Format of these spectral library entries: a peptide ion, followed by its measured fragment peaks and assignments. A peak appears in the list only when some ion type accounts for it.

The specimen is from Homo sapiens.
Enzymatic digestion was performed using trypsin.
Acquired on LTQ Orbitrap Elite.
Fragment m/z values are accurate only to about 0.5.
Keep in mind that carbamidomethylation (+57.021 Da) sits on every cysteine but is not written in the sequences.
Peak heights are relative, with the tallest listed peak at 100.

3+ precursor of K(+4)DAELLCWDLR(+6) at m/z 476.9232
159.10	2	Imm-W
181.08	3	y1
230.10	2	b2-H2O
294.12	12	y2
298.09	17	y4^2
337.64	24	b6^2
378.11	76	y5^2
409.19	26	y3
417.63	87	b7^2
510.66	19	b8^2
559.24	20	b9-H2O^2
561.25	65	b5
562.29	13	b5 isotope
568.23	12	b9^2
595.25	100	y4
596.39	17	y4 isotope
674.37	54	b6
675.35	13	b6 isotope
755.31	57	y5
756.25	11	y5 isotope
834.43	11	b7
835.48	3	b7 isotope
Conf.: confident, 99%

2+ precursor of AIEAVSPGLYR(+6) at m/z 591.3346
181.22	2	y1
185.05	4	b2
314.07	4	b3
357.16	6	a4
385.20	14	b4
484.32	26	b5
499.29	11	y9^2
556.23	20	y10^2
582.66	100	precursor-H2O^2
698.45	30	y6
699.52	8	y6 isotope
797.50	8	y7
868.55	8	y8
979.61	4	y9-H2O
997.70	7	y9
Conf.: probable, 95%

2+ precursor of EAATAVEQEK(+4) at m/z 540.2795
173.20	3	a2
183.14	3	b2-H2O
201.10	4	b2
254.15	7	b3-H2O
262.26	5	y2-H2O
272.25	8	b3
355.10	50	b4-H2O
373.25	8	b4
405.07	18	y7^2
408.15	74	y3
426.15	43	b5-H2O
427.20	10	b5-H2O isotope
440.29	19	y8^2
476.24	36	y9^2
531.07	100	precursor-H2O^2
636.38	95	y5
637.39	29	y5 isotope
654.47	17	b7-H2O
707.43	86	y6
708.61	24	y6 isotope
800.41	3	b8
808.47	30	y7
809.61	8	y7 isotope
879.69	18	y8
912.39	3	b9-NH3
950.59	3	y9
Conf.: confident, 99%

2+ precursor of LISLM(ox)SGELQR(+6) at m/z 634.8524
181.14	1	y1
199.05	8	a2
227.05	10	b2
309.12	7	y2
314.09	6	b3
409.20	5	b4-H2O
478.28	9	y8^2
512.77	14	y9-H2O^2
521.76	45	y9^2
556.28	11	b5-H2O
608.35	24	y5
625.66	100	precursor-H2O^2
695.39	28	y6
829.45	6	b8-H2O
842.43	36	y7
843.34	6	y7 isotope
847.41	6	b8
955.53	14	y8
960.57	5	b9
1042.56	65	y9
1043.58	10	y9 isotope
1088.52	8	b10
Conf.: confident, 99%